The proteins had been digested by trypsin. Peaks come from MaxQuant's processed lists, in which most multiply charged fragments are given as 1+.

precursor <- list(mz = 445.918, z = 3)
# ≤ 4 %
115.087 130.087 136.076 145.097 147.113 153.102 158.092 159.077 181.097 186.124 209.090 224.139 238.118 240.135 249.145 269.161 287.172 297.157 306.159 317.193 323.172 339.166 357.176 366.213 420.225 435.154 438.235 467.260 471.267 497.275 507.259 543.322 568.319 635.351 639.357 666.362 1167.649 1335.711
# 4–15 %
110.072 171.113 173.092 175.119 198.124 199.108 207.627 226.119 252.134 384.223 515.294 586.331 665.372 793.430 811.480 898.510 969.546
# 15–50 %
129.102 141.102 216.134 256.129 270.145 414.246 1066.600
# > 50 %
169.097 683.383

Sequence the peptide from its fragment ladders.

The 3+ precursor at m/z 445.918 corresponds to a neutral mass of 1334.732 Da.

We read the y series from the C-terminus, starting from water plus a proton (19.018):
y1 175.119: +156.101 = R
y3 317.193: +142.074 = a gap consistent with A + A
y4 414.246: +97.053 = P
y5 515.294: +101.048 = T
y6 586.331: +71.037 = A
y7 683.383: +97.052 = P
y8 811.480: +128.097 = K
y9 898.510: +87.030 = S
y10 969.546: +71.036 = A
y11 1066.600: +97.054 = P
y12 1167.649: +101.049 = T
What is left from the last y ion to MH+: 168.09 = possibly A + P (order not shown)

b series, reading in from the N-terminus, initial value a proton (1.007):
b2 169.097: +168.090 = possibly A + P (order not shown)
b3 270.145: +101.048 = T
b5 438.235: +168.090 = possibly A + P (order not shown)

Partial sequence: [gap 168.090]TPASKPATP[gap 142.074]R.

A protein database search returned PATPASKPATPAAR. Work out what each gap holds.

- PA: calculated 168.090, observed 168.090
- AA: calculated 142.074, observed 142.074
The peptide's calculated mass is 1334.731 Da.

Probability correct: 0.99
Matched peaks:
141.102,a2
145.097,int(AT-28)
158.092,y1-17
159.077,int(AS)
169.097,b2
171.113,int(TP-28)
173.092,int(AT)
175.119,y1
181.097,int(TP-18)
198.124,int(SK-18)
199.108,int(TP)
207.627,y4^2+
216.134,int(SK)
238.118,int(PAS-18)
240.135,int(PAA)
249.145,y5-18^2+
252.134,b3-18
256.129,int(PAS)
269.161,int(ASK-18)
270.145,b3
287.172,int(ASK)
317.193,y3
357.176,int(TPAS)
384.223,int(PASK)
414.246,y4
420.225,b5-18
438.235,b5
507.259,b6-18
515.294,y5
568.319,y6-18
586.331,y6
635.351,b7-18
665.372,y7-18
666.362,y7-17
683.383,y7
811.480,y8
898.510,y9
969.546,y10
1066.600,y11
1167.649,y12